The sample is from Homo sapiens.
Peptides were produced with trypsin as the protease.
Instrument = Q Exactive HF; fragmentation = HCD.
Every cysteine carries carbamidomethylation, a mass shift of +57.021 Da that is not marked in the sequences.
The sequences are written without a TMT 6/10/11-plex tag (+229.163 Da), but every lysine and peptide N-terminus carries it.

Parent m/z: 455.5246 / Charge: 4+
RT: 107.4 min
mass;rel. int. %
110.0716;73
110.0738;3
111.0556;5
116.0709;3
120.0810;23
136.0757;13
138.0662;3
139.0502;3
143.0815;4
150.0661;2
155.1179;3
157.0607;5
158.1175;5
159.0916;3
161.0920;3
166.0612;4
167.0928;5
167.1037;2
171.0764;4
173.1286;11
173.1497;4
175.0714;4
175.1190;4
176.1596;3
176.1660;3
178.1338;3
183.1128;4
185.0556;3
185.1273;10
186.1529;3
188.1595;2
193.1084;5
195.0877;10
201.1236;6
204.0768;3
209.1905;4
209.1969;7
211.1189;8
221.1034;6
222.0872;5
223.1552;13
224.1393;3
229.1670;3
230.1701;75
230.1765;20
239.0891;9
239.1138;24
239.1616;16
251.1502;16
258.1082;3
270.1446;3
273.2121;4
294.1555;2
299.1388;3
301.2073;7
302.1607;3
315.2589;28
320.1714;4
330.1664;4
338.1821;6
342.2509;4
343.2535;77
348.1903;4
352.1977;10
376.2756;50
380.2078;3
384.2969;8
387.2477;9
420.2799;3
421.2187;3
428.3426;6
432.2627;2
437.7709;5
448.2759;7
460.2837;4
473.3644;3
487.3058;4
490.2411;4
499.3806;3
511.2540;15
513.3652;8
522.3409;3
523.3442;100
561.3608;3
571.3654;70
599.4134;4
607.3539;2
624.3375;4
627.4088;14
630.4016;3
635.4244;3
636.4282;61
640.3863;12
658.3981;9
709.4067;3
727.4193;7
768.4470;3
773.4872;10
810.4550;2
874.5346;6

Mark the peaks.
110.0716,imm. H
120.0810,imm. F
157.0607,int SS-H2O
173.1286,int TV-CO
175.0714,int SS
183.1128,int TV-H2O
201.1236,int TV
211.1189,int TH-CO
221.1034,int TH-H2O
223.1552,int HL-CO
230.1701,tag ion
239.1138,int TH
251.1502,int HL
315.2589,a1
320.1714,int VTH-H2O
338.1821,int VTH
343.2535,b1
352.1977,int THL
376.2756,y1
387.2477,y4++
428.3426,a2
437.7709,y5++
487.3058,y6++
523.3442,y2
571.3654,b3
630.4016,a4
636.4282,y3
640.3863,b4-H2O
658.3981,b4
727.4193,b5-H2O
773.4872,y4
874.5346,y5

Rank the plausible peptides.
LLDSSTVTHLFK, confident

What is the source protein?
Proteasome subunit alpha type-6 (PSMA6, P60900), residues 60 to 71.